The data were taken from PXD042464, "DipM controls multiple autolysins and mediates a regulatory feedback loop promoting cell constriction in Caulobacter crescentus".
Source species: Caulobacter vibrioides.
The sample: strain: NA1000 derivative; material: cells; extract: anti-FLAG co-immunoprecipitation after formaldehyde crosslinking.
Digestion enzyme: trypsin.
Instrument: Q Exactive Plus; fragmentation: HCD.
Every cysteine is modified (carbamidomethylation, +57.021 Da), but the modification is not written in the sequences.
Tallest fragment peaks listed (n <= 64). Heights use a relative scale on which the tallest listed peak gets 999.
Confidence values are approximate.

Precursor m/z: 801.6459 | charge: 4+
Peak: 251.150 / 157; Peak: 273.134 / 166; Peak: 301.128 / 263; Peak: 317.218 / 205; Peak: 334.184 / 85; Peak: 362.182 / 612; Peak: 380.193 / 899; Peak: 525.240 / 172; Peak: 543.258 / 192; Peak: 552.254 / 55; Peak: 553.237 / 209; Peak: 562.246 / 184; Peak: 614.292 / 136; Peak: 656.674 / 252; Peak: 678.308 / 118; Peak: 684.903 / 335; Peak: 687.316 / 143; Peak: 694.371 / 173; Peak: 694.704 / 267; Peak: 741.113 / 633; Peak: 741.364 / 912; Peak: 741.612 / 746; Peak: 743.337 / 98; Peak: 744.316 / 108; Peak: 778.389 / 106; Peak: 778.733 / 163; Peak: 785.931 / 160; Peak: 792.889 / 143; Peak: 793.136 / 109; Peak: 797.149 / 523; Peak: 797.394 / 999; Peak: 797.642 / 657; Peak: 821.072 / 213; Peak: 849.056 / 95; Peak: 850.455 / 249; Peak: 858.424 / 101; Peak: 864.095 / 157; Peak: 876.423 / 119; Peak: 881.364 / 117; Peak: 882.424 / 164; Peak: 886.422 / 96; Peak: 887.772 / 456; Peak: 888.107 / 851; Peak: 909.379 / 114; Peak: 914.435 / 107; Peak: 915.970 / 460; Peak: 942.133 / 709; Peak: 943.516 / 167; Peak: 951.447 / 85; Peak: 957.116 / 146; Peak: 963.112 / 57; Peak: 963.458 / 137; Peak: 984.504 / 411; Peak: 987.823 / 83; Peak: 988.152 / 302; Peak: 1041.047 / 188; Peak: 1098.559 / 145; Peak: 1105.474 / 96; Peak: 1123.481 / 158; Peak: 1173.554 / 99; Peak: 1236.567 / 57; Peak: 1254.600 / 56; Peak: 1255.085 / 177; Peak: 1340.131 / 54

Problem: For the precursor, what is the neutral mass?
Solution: Take the m/z, subtract 1.00728, multiply what remains by 4, and you get 3202.554 Da.

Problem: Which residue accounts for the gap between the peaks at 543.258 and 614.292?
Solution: The difference is 71.034, which corresponds to alanine (A), residue mass 71.037.

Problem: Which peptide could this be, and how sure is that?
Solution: EIHYAEGAHDLHMESDAVRVPWLTEVAK
Posterior probability: 0.99

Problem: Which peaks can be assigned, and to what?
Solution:
y3 317.218
y8 943.516
y12^2 684.903
y14^2 785.931
y15^2 850.455
y16^2 915.970
y17^2 984.504
y17^3 656.674
y18^2 1041.047
y18^3 694.371
y19^2 1098.559
y20^3 778.389
y22^3 821.072
y23^3 864.095
y24^3 887.772
y25^3 942.133
y26^3 987.823
y26^4 741.113
b3 380.193
b4 543.258
b5 614.292
b6 743.337
b10 1123.481
b10^2 562.246
b11 1236.567
b12^2 687.316
b23^3 886.422
b25^3 963.112
b3-H2O 362.182
b4-H2O 525.240
b10-H2O 1105.474
b10-H2O^2 553.237
b12-H2O^2 678.308
b16-H2O^2 909.379
parent-H2O^4 797.149
parent-NH3^4 797.394
internal-IH 251.150
internal-HY-CO 273.134
internal-HY 301.128
y18^3 isotope 694.704
y26^4 isotope 741.364
y26^4 2nd isotope 741.612
parent-NH3^4 isotope 797.642
y24^3 isotope 888.107